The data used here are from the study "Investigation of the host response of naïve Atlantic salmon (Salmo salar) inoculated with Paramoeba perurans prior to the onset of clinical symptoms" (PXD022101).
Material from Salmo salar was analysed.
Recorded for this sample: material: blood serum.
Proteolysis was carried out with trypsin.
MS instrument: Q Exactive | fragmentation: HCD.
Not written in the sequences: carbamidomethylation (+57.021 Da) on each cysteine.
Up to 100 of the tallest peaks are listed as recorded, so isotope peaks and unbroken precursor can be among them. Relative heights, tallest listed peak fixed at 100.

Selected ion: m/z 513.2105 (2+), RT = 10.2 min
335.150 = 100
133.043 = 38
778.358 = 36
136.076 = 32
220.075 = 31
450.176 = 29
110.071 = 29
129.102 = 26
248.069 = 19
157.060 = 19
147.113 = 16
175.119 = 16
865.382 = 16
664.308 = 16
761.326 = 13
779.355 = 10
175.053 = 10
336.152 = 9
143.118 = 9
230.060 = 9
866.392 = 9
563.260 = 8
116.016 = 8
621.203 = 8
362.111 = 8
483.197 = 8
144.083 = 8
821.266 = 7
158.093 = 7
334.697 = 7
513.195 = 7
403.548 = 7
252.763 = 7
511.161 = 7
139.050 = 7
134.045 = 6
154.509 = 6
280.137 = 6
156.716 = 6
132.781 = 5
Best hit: CSNTLDCR
Posterior probability: 0.99
Competing matches: none close
Mods: only the fixed ones; Mass error: -0.2 ppm; Species: Salmo salar; Stretches of unproven order: none
Interpreted peaks: a1 (133.043) | a1 iso1 (134.045) | y1-NH3 (158.093) | y1 (175.119) | a2 (220.075) | b2-H2O (230.060) | b2 (248.069) | y2 (335.150) | y2 iso1 (336.152) | b3 (362.111) | y3 (450.176) | y4 (563.260) | y5 (664.308) | y6-NH3 (761.326) | y7 (865.382) | y7 iso1 (866.392)